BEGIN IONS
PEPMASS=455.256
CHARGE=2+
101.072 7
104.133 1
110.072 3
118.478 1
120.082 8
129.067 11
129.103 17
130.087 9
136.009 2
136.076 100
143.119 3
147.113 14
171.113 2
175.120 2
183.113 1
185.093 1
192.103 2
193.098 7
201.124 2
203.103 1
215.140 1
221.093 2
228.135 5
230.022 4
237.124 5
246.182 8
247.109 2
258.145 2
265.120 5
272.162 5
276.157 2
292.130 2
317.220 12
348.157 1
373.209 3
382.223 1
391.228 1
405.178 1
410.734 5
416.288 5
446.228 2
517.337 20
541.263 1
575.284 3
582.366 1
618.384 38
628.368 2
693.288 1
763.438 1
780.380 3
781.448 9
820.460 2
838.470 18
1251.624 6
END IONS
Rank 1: AGYTTVAVK - confident
Formula: C41H68N10O13; Calculated mass: 908.4967 Da; Matched intensity: 86%; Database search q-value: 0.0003; From protein: Proto-oncogene tyrosine-protein kinase receptor Ret (Ret, P35546); Residues: 751-759; Species: Mus musculus; Stretches of unproven order: none
Fragment assignments: {"147.113": "y1", "246.182": "y2", "317.220": "y3", "416.288": "y4", "517.337": "y5", "618.384": "y6", "781.448": "y7", "391.228": "y7^2", "838.470": "y8", "129.067": "b2", "292.130": "b3", "129.103": "y1-H2O", "130.087": "y1-NH3", "763.438": "y7-H2O", "382.223": "y7-H2O^2", "820.460": "y8-H2O", "410.734": "y8-H2O^2", "575.284": "b6-H2O", "101.072": "a2", "143.119": "internal-VA-CO", "171.113": "internal-VA", "183.113": "internal-TV-H2O", "185.093": "internal-TT-H2O", "193.098": "internal-GY-CO", "201.124": "internal-TV", "203.103": "internal-TT", "221.093": "internal-GY", "237.124": "internal-YT-CO", "247.109": "internal-YT-H2O", "265.120": "internal-YT", "272.162": "internal-TVA", "373.209": "internal-TTVA", "136.076": "immonium Y"}

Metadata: The sample analysed here came from Mus musculus. Digestion protease: trypsin. Measurements were performed with Q Exactive HF as the instrument. Fragment peaks have been charge-reduced to 1+ wherever their charge could be determined.